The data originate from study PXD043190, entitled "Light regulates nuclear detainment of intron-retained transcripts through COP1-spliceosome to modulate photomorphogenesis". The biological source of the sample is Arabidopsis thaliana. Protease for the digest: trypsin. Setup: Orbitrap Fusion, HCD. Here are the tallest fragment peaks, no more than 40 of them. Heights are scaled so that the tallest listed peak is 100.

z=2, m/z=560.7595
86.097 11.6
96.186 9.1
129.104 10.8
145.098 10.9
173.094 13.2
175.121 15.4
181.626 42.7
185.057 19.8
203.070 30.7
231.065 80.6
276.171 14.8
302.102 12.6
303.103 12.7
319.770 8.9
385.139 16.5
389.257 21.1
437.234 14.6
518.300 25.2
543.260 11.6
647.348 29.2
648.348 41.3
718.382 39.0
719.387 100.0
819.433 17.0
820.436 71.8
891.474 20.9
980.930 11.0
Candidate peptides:
1. DDATAEEITR (near certain)
Mods: none; Formula: C44H73N13O21; Calculated monoisotopic mass: 1119.5044 Da; Backbone bonds with an ion: 8 of 9; Observed mass: 1119.504 Da
Fragment matches:
86.097 11.6 "Imm-L/I"
96.186 9.1 "unknown"
129.104 10.8 "unknown"
145.098 10.9 "internal-AT-28"
173.094 13.2 "internal-AT"
175.121 15.4 "y1"
181.626 42.7 "unknown"
185.057 19.8 "unknown"
203.070 30.7 "a2"
231.065 80.6 "b2"
276.171 14.8 "y2"
302.102 12.6 "b3"
303.103 12.7 "unknown"
319.770 8.9 "unknown"
385.139 16.5 "b4-18"
389.257 21.1 "y3"
437.234 14.6 "unknown"
518.300 25.2 "y4"
543.260 11.6 "unknown"
647.348 29.2 "y5"
648.348 41.3 "unknown"
718.382 39.0 "y6"
719.387 100.0 "unknown"
819.433 17.0 "y7"
820.436 71.8 "unknown"
891.474 20.9 "unknown"
980.930 11.0 "unknown"